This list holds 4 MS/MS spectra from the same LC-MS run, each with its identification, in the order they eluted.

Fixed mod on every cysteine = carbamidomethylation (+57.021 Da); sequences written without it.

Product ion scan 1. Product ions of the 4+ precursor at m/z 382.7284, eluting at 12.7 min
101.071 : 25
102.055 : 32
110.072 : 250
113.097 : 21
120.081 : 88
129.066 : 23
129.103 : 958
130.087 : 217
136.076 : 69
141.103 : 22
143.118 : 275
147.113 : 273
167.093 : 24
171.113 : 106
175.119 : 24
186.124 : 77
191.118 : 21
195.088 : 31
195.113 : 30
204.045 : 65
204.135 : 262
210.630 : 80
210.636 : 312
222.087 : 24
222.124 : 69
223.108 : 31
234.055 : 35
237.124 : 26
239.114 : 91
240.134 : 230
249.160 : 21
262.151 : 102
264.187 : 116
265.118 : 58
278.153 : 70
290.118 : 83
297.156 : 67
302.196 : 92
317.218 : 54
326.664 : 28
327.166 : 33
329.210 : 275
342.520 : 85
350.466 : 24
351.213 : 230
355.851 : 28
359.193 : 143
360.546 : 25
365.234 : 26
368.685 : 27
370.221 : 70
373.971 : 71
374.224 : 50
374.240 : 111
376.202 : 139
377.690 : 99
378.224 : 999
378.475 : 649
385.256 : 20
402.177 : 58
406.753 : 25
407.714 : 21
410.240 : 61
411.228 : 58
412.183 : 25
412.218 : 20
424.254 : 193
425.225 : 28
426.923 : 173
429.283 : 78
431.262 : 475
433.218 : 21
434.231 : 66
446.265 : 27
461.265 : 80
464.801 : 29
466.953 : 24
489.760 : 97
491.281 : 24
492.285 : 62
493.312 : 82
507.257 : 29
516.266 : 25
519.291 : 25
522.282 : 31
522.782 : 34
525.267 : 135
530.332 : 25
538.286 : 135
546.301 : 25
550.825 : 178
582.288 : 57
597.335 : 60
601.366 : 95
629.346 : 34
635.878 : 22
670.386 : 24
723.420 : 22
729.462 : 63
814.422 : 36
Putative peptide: EKGLDGAKKAVGGLGK (0.99)
Formula: C66H118N20O21
Monoisotopic mass: 1526.8780 Da
Observed mass: 1526.884 Da
Interpreted peaks:
  147.113 y1
  204.135 y2
  317.218 y3
  374.240 y4
  431.262 y5
  530.332 y6
  601.366 y7
  729.462 y8
  365.234 y8^2+
  429.283 y9^2+
  464.801 y10^2+
  493.312 y11^2+
  329.210 y11^3+
  550.825 y12^2+
  635.878 y14^2+
  424.254 y14^3+
  466.953 y15^3+
  350.466 y15^4+
  461.265 b15^3+
  129.103 y1-H2O
  130.087 y1-NH3
  186.124 y2-H2O
  240.134 b2-H2O
  297.156 b3-H2O
  410.240 b4-H2O
  411.228 b4-NH3
  525.267 b5-H2O
  582.288 b6-H2O
  327.166 b7-H2O^2+
  597.335 b13-H2O^2+
  102.055 a1
  378.224 parent-H2O^4+
  378.475 parent-NH3^4+
  101.071 GA-CO internal
  129.066 GA internal
  143.118 GL-CO internal
  171.113 GL internal
  385.256 GAKK internal

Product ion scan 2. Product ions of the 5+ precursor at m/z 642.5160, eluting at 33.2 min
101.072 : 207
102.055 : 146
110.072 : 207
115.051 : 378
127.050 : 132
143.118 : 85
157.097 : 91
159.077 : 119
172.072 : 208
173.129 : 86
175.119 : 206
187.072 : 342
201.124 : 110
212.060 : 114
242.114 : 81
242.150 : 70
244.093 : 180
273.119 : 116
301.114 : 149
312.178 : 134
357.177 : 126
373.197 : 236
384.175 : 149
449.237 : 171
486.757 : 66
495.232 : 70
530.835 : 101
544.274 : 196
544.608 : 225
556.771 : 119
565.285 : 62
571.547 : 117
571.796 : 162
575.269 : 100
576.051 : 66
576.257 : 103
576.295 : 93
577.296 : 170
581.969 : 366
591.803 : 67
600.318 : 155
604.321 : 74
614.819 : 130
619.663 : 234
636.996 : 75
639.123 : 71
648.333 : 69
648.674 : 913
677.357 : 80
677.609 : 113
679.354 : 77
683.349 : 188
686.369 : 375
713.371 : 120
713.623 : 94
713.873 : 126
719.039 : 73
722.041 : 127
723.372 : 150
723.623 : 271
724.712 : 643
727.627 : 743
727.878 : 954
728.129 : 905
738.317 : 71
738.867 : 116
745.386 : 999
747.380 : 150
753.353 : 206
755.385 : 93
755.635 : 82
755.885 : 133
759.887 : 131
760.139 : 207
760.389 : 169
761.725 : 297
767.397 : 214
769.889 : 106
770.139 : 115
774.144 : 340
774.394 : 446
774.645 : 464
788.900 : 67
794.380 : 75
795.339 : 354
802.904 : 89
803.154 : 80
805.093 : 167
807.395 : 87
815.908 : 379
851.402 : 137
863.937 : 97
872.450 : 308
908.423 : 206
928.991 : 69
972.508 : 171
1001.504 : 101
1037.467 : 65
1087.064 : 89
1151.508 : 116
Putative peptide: GGGEGGSHGVIQDLSILHQHVQQQPAQHHR picked at isotope +1 (0.85)
Formula: C135H211N49O43
Monoisotopic mass: 3206.5830 Da
Observed mass: 3207.544 Da (M+1 peak)
Interpreted peaks:
  175.119 y1
  312.178 y2
  449.237 y3
  577.296 y4
  648.333 y5
  745.386 y6
  373.197 y6^2+
  1001.504 y8
  565.285 y9^2+
  614.819 y10^2+
  683.349 y11^2+
  747.380 y12^2+
  815.908 y13^2+
  544.274 y13^3+
  872.450 y14^2+
  581.969 y14^3+
  928.991 y15^2+
  619.663 y15^3+
  972.508 y16^2+
  648.674 y16^3+
  686.369 y17^3+
  724.712 y18^3+
  767.397 y19^3+
  805.093 y20^3+
  115.051 b2
  172.072 b3
  301.114 b4
  795.339 b10
  908.423 b11
  1151.508 b13
  576.257 b13^2+
  556.771 y9-NH3^2+
  738.867 y12-NH3^2+
  807.395 y13-NH3^2+
  863.937 y14-NH3^2+
  273.119 a4
  157.097 GV internal
  159.077 GE-CO internal
  173.129 LS-CO internal
  187.072 GE internal
  201.124 LS internal
  242.150 IQ internal
  244.093 QD internal
  357.177 IQD internal
  101.072 imm. Q
  102.055 imm. E
  110.072 imm. H
  544.608 y13^3+ 13C

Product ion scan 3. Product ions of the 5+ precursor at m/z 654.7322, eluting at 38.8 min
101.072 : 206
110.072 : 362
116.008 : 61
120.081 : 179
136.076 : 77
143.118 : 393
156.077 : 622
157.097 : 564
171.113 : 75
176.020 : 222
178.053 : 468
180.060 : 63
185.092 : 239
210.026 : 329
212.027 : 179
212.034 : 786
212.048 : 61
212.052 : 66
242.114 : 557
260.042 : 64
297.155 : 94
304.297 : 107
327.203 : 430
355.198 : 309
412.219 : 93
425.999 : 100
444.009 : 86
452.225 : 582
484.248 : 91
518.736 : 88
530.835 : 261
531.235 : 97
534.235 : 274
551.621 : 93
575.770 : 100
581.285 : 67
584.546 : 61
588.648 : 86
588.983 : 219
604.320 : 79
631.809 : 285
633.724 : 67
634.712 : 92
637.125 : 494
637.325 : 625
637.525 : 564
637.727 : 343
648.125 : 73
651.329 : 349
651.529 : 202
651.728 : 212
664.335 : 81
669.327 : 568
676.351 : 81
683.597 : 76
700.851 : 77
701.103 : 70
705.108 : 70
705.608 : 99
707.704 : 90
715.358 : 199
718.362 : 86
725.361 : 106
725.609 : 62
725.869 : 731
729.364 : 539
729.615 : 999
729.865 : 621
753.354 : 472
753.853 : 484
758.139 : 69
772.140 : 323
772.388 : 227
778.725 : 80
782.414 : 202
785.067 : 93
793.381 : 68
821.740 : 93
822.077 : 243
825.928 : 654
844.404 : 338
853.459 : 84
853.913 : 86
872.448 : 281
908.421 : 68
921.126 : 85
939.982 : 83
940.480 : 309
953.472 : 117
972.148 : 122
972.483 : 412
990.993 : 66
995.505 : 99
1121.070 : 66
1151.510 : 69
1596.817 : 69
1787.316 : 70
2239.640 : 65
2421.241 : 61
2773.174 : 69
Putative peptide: SPGLGGGEGGSHGVIQDLSILHQHVQQQPAQH picked at isotope +1 (0.90)
Formula: C139H218N46O46
Monoisotopic mass: 3267.6133 Da
Observed mass: 3268.625 Da (M+1 peak)
Interpreted peaks:
  156.077 y1
  452.225 y4
  669.327 y11^2+
  725.869 y12^2+
  484.248 y12^3+
  782.414 y13^2+
  825.928 y14^2+
  588.648 y15^3+
  939.982 y16^2+
  637.125 y31^5+
  185.092 b2
  242.114 b3
  355.198 b4
  412.219 b5
  631.809 b15^2+
  753.354 b17^2+
  778.725 b24^3+
  972.148 b29^3+
  995.505 y17-NH3^2+
  844.404 b19-H2O^2+
  157.097 a2
  327.203 a4
  297.155 QPA internal
  101.072 imm. Q
  110.072 imm. H
  588.983 y15^3+ 13C
  637.325 y31^5+ 13C
  637.525 y31^5+ 13C2
  637.727 y31^5+ 13C3
  753.853 b17^2+ 13C
  940.480 y16^2+ 13C
  972.483 b29^3+ 13C

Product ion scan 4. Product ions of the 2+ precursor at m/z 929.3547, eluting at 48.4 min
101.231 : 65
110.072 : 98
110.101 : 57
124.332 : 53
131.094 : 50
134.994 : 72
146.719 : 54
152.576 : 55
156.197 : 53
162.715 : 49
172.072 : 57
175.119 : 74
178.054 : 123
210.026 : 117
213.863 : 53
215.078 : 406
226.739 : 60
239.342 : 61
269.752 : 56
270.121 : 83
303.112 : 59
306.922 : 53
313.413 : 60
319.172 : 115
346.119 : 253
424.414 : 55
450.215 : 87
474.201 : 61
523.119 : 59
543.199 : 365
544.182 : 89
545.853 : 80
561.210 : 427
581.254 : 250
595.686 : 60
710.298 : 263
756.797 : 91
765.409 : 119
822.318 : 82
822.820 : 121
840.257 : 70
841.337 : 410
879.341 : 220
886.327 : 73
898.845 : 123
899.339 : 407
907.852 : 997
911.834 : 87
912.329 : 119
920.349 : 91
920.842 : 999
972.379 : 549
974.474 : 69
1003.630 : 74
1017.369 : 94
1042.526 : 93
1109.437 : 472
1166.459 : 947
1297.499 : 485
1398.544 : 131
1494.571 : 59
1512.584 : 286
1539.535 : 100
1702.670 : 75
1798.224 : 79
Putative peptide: (+43.01)-GNMNTMGHMMEMMGSR (0.99)
Formula: C69H116N24O24S6
Monoisotopic mass: 1856.6919 Da
Observed mass: 1856.695 Da
Interpreted peaks:
  175.119 y1
  319.172 y3
  450.215 y4
  581.254 y5
  710.298 y6
  841.337 y7
  972.379 y8
  1109.437 y9
  1166.459 y10
  1297.499 y11
  1398.544 y12
  1512.584 y13
  756.797 y13^2+
  822.318 y14^2+
  879.341 y15^2+
  215.078 b2
  346.119 b3
  561.210 b5
  886.327 b8
  1017.369 b9
  1539.535 b13
  1494.571 y13-H2O
  543.199 b5-H2O
  544.182 b5-NH3
  920.349 parent-H2O^2+
  920.842 parent-NH3^2+
  110.072 imm. H
  822.820 y14^2+ 13C

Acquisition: The material is from Homo sapiens. Method used for fragmentation: HCD.